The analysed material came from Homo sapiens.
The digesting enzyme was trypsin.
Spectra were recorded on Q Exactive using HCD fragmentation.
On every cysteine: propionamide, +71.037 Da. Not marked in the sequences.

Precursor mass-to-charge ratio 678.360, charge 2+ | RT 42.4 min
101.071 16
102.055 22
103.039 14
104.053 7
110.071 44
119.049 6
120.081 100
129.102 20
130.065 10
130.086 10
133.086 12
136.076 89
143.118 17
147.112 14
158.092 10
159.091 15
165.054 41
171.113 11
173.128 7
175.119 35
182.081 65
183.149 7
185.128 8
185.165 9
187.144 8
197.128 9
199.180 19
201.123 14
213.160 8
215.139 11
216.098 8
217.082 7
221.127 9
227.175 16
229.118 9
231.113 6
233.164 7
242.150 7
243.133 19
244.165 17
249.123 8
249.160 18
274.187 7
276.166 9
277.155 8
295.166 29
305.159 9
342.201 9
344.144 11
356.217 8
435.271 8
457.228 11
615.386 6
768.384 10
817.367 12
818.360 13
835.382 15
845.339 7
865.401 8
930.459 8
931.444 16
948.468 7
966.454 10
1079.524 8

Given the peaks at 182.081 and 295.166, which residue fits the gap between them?
It works out to 113.085, which fits leucine or isoleucine (L/I) (residue mass 113.084).

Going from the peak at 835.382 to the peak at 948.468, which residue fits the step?
Observed 113.086, residue mass 113.084, matched to leucine or isoleucine (L/I).

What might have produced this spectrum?
LYNTLDDLLLY 99%

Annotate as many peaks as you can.
136.076 -> imm Y | 182.081 -> y1+ | 249.160 -> a2+ | 277.155 -> b2+ | 295.166 -> y2+ | 342.201 -> DLL internal | 344.144 -> LDD internal | 457.228 -> LDDL internal | 817.367 -> b7-H2O+ | 818.360 -> b7-NH3+ | 835.382 -> b7+ | 930.459 -> b8-H2O+ | 931.444 -> b8-NH3+ | 948.468 -> b8+

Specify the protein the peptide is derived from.
Olfactomedin-4 (OLFM4, Q6UX06), residues 305 to 315.

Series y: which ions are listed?
y1 and y2.

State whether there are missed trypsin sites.
It has none.

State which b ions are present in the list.
b2, b7 and b8.